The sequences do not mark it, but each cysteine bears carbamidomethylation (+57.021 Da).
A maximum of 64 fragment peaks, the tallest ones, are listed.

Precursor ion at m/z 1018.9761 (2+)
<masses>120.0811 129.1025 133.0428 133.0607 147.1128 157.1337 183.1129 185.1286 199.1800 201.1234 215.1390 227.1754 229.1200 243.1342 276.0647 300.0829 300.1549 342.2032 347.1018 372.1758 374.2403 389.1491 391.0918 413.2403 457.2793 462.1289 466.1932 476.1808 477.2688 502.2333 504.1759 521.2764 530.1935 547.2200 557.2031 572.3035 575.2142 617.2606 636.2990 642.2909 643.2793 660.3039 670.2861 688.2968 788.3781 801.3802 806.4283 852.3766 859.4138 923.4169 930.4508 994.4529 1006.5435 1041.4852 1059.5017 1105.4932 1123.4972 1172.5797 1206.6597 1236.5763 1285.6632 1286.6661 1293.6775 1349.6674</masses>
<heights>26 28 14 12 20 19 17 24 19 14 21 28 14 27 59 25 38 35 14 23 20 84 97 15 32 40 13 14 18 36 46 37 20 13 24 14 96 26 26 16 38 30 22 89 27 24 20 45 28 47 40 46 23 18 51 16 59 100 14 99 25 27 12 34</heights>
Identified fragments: 147.1128 (y1 +K) | 374.2403 (y3 +NI) | 521.2764 (y4 +M[+15.9949]) | 636.2990 (y5 +D) | 852.3766 (y7 +SE) | 923.4169 (y8 +A) | 994.4529 (y9 +A) | 1123.4972 (y10 +E) | 1236.5763 (y11 +I) | 1349.6674 (y12 +I) | 185.1286 (b2 +LA) | 300.1549 (b3 +D) | 575.2142 (b5 +CD) | 688.2968 (b6 +L) | 801.3802 (b7 +I) | 129.1025 (y1-H2O) | 457.2793 (y4-CH4SO) | 572.3035 (y5-CH4SO) | 788.3781 (y7-CH4SO) | 859.4138 (y8-CH4SO) | 930.4508 (y9-CH4SO) | 1059.5017 (y10-CH4SO) | 1105.4932 (y10-H2O) | 1172.5797 (y11-CH4SO) | 1285.6632 (y12-CH4SO) | 557.2031 (b5-H2O) | 670.2861 (b6-H2O) | 157.1337 (a2) | 547.2200 (a5) | 660.3039 (a6) | 342.2032 (DLI internal) | 347.1018 (ADC internal) | 389.1491 (CDL internal) | 391.0918 (DCD internal) | 462.1289 (ADCD internal) | 502.2333 (CDLI internal) | 504.1759 (DCDL internal) | 133.0428 (imm C(cam)) | 1286.6661 (y12-CH4SO iso1)
Proposed peptide: LADCDLIIEAASEDM[+15.9949]NIK
Assignment confidence: 0.99
Mods: oxidation on M15; Formula: C84H141N21O33S2; Monoisotopic mass: 2035.9442 Da; Precursor mass error: -3.2 ppm; Explained intensity: 75%; Neutral mass: 2035.938 Da; Residues the ladder does not order: L1-A2, C4-D5, S12-E13, N16-I17

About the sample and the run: The sample: organism: Clostridium kluyveri-dominated enrichment culture; material: cell pellet; medium: mineral medium. For digestion, trypsin was used. Note that the data were acquired on Q Exactive with HCD fragmentation.